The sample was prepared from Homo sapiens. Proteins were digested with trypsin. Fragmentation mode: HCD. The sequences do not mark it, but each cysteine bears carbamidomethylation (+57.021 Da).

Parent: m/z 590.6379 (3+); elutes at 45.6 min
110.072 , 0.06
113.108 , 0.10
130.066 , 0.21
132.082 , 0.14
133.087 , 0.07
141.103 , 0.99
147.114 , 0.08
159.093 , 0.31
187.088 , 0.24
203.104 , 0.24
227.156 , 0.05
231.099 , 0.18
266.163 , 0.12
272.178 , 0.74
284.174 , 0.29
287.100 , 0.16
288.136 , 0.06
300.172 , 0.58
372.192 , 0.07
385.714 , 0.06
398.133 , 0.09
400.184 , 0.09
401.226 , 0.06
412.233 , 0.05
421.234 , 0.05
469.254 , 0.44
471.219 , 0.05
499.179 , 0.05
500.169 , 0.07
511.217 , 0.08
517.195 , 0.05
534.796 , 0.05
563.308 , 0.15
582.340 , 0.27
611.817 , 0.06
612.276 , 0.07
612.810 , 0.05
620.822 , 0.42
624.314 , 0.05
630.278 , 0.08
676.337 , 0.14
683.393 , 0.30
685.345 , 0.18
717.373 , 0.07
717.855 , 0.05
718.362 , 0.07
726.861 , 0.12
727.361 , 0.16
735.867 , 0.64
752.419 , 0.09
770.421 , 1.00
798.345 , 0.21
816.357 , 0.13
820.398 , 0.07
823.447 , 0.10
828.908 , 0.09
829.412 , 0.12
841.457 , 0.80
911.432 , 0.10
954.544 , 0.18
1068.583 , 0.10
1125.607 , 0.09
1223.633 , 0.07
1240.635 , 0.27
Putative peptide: IWTEDGNLASTLGQHK
Chance of being right: 0.70
Not ruled out: IWTEN[+0.9840]GNLASTLGQHK (0.20)
Another sequence also explains some of the peaks.
Measured neutral mass: 1768.892 Da
Ions assigned (top candidate): y7 = 770.421; y8 = 841.457; a2 = 272.178; y14++ = 735.867; b2 = 300.172; y4 = 469.254; y12++ = 620.822; imm W = 159.093; y6 = 683.393; y2 = 284.174; y5 = 582.340; y12 = 1240.635; internal-TE-CO = 203.104; b7-H2O = 798.345; internal-TE = 231.099; y13++ = 685.345; y9 = 954.544; internal-DGN = 287.100; y14-NH3++ = 727.361; y11++ = 563.308; y13-H2O++ = 676.337; b7 = 816.357; y15++ M+1 = 829.412; y14-H2O++ = 726.861; y2-H2O = 266.163; y8-H2O = 823.447; y10 = 1068.583; b8-H2O = 911.432; y11 = 1125.607; y15++ = 828.908; internal-DGNL = 400.184; y1 = 147.114; y15-NH3++ = 820.398; imm H = 110.072; y7++ = 385.714; internal-WT = 288.136; y12-H2O++ = 611.817; y3 = 412.233; y8++ = 421.234; y10++ = 534.796